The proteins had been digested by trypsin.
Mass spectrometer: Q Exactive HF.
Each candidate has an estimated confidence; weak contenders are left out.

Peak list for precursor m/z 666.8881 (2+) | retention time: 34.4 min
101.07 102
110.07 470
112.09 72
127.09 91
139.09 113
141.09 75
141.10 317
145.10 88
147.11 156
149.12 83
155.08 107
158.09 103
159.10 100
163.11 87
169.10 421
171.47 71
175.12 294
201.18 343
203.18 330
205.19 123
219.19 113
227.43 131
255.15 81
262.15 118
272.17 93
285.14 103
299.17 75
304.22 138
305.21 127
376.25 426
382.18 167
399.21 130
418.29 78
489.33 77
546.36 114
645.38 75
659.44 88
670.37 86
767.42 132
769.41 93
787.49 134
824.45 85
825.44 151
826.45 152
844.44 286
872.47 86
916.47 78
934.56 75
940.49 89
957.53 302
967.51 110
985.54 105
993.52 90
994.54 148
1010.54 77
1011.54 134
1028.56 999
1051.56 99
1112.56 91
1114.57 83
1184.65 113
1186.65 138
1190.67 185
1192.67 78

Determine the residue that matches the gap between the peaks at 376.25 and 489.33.
The residue matching the gap of 113.08 is leucine or isoleucine (L/I), residue mass 113.08.

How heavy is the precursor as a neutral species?
The m/z less the proton mass (1.00728), all multiplied by 2, is 1331.762 Da.

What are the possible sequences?
(+304.21)-ALGLQFHSR
Estimated probability: 99%
Alternatives: none

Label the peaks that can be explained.
y1 (175.12), y2 (262.15), y3 (399.21), y7 (844.44), y8 (957.53), b1 (376.25), b2 (489.33), b3 (546.36), b4 (659.44), b5 (787.49), b6 (934.56), y1-NH3 (158.09), y3-NH3 (382.18), y6-H2O (769.41), y7-H2O (826.45), y8-NH3 (940.49), int GLQ (299.17), imm. Q (101.07), imm. H (110.07), imm. R-NH3 (112.09), intact tag (305.21)

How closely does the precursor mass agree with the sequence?
That is an error of 0.0 ppm, since the calculated m/z is 666.8881.

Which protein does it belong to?
Tim44-like domain-containing protein (A0A8C2R4S7), residues 348 to 356 (other genes whose proteins hold it: 6).